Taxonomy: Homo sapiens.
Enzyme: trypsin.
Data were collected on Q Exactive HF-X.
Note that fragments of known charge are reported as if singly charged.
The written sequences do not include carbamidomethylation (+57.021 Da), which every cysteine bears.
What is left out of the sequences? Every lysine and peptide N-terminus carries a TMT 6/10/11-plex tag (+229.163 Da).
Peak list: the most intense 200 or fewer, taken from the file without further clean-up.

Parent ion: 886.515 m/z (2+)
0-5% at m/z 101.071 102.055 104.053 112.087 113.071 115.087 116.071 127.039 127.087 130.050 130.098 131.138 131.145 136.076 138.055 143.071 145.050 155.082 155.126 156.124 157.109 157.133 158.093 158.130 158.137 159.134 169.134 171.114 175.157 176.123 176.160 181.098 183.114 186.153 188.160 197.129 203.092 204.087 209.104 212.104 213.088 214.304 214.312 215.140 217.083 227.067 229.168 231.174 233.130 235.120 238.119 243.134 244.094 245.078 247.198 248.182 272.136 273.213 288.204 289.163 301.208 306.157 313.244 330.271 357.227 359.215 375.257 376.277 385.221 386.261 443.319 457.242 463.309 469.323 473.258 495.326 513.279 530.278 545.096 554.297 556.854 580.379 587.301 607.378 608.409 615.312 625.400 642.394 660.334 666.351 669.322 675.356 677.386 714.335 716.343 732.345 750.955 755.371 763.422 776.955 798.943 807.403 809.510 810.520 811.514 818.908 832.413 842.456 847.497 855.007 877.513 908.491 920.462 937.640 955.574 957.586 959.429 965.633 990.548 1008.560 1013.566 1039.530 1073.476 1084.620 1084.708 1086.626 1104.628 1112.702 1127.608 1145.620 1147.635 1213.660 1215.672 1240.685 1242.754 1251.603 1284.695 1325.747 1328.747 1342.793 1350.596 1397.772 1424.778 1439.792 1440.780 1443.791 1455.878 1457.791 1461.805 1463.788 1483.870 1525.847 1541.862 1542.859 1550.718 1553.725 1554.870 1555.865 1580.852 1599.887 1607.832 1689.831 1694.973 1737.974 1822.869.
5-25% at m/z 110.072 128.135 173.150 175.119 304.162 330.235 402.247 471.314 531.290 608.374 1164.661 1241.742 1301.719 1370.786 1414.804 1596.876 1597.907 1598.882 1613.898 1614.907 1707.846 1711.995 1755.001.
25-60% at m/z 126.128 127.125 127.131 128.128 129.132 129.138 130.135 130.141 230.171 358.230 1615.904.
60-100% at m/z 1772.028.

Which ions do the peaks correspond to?
175.119 y1; 289.163 y2; 402.247 y3; 531.290 y4; 660.334 y5; 807.403 y6; 1164.661 y7; 1301.719 y8; 1414.804 y9; 358.230 b1; 471.314 b2; 608.374 b3; 965.633 b4; 1112.702 b5; 556.854 b5(2+); 1241.742 b6; 1370.786 b7; 1483.870 b8; 1597.907 b9; 157.109 y1-H2O; 158.093 y1-NH3; 272.136 y2-NH3; 385.221 y3-NH3; 513.279 y4-H2O; 1147.635 y7-NH3; 1284.695 y8-NH3; 1397.772 y9-NH3; 677.386 b7-NH3(2+); 330.235 a1; 443.319 a2; 580.379 a3; 937.640 a4; 1084.708 a5; 1342.793 a7; 1455.878 a8; 877.513 precursor-H2O(2+); 1772.028 precursor; 608.409 internal IHK; 642.394 internal HKF; 763.422 internal KFEE; 101.071 Imm-Q; 102.055 Imm-E; 110.072 Imm-H; 112.087 Imm-R-NH3; 230.171 cleaved tag; 126.128 reporter; 127.125 reporter; 127.131 reporter; 128.128 reporter; 128.135 reporter; 129.132 reporter; 129.138 reporter; 130.135 reporter; 130.141 reporter; 131.138 reporter; 131.145 reporter; 176.123 y1 M+1; 231.174 cleaved tag M+1; 1242.754 b6 M+1

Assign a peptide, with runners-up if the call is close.
QIHKFEELNR 99%